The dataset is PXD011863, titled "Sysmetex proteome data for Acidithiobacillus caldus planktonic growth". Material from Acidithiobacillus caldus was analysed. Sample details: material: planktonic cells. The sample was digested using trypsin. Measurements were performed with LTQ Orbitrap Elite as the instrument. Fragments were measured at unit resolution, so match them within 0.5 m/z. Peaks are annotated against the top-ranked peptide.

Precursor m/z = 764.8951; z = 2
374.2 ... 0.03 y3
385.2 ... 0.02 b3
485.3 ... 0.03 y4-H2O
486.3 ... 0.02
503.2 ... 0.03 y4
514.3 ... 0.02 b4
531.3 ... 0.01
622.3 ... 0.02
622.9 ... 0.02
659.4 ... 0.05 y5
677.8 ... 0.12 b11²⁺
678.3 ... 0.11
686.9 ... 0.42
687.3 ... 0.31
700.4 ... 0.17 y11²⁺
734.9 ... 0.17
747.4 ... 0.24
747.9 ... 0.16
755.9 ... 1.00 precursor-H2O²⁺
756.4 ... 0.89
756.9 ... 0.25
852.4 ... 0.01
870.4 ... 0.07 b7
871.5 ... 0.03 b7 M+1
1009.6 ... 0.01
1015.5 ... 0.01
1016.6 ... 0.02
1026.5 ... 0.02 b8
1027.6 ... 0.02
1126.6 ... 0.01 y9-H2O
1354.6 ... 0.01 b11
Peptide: EVRENLEREAQR (99%)
Matched intensity: 38%
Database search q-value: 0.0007
Neutral mass: 1527.776 Da